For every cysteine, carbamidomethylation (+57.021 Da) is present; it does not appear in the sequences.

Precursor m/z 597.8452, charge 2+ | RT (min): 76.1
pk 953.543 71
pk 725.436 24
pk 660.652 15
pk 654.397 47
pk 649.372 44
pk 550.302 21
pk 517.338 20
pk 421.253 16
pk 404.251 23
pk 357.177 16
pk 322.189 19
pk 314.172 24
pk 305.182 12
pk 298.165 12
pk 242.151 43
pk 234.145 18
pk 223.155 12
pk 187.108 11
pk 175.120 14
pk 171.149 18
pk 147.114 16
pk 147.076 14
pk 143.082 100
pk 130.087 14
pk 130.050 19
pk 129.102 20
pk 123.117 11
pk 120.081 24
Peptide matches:
1) [Carbamyl]-VVDLAHLVASK 0.80
Measured neutral mass: 1193.676 Da
Identified fragments: 129.102 y1-H2O, 130.087 y1-NH3, 143.082 b1, 147.114 y1, 234.145 y2, 242.151 b2, 305.182 y3, 322.189 int LAH, 357.177 b3, 404.251 y4, 517.338 y5, 654.397 y6, 725.436 y7, 953.543 y9

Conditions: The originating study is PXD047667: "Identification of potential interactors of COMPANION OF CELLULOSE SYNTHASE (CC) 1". Organism of origin: Arabidopsis thaliana. Sample conditions: material: seedlings; time: 10 days growth; medium: liquid half-strength Murashige and Skoog with 1% sucrose; extract: microsomal fraction, anti-GFP immunoprecipitation. Protein digestion was performed with trypsin. Spectra from Q Exactive HF, fragmentation method HCD.